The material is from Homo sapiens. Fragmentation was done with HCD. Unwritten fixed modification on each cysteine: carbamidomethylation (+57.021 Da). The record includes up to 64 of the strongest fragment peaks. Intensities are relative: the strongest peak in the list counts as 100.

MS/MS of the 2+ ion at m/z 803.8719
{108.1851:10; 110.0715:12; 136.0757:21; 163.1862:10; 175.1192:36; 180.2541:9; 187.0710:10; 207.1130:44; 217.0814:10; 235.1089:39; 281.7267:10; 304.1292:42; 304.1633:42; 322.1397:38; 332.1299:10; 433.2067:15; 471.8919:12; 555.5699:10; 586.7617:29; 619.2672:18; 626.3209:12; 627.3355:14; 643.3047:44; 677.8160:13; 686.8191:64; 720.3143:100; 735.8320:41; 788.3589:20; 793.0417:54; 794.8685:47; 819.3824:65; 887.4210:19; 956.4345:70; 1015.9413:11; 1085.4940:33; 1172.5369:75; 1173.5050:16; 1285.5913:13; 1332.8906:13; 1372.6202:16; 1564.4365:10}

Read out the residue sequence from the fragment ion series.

Precursor m/z 803.8719 at 2+ works out to 1605.729 Da neutral mass.

y ions in order from the C-terminus, measured from water plus a proton (19.018):
y1 175.1192: +156.1014 = R
y2 304.1633: +129.0441 = E
y3 433.2067: +129.0434 = E
y(n) 619.2672: +186.0605 = a gap (could be W, or A + D, or E + G, in either order)
y(n) 720.3143: +101.0471 = T
y(n) 819.3824: +99.0681 = V
y(n) 956.4345: +137.0521 = H
y(n) 1085.4940: +129.0595 = E
y(n) 1172.5369: +87.0429 = S
How far from the last y ion to MH+? 434.20 = a gap, left open

From a start of one proton (1.007), the b ions read from the N-terminal end:
b2 235.1089: +234.1016 = a gap (could be A + Y, or F + S, or H + P, in either order)
b3 322.1397: +87.0308 = S
b(n) 788.3589: +466.2192 = a gap, left open
b(n) 887.4210: +99.0621 = V

b 322.1397 plus y 1172.5369 differs from the neutral mass plus two protons by 113.07 = L/I

Result: (234.1016 Da)SLSEHVT(186.0605 Da)EER, incomplete where a mass is shown. L = Leu or Ile.

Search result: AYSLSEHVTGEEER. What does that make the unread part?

AY weighs 234.100, for the gap of 234.1016.
GE weighs 186.064, for the gap of 186.0605.
Peptide mass: 1605.727 Da (calculated).

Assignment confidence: 0.99
Identified fragments: y1 at 175.12; y2 at 304.16; y3 at 433.21; y5 at 619.27; y6 at 720.31; y7 at 819.38; y8 at 956.43; y9 at 1085.49; y10 at 1172.54; y10^2 at 586.76; y11 at 1285.59; y11^2 at 643.30; y12 at 1372.62; y12^2 at 686.82; b2 at 235.11; b3 at 322.14; b7 at 788.36; b8 at 887.42; y12-18^2 at 677.82; b3-18 at 304.13; a2 at 207.11; precursor-18^2 at 794.87; internal-GE at 187.07; internal-SE at 217.08; imm H at 110.07; imm Y at 136.08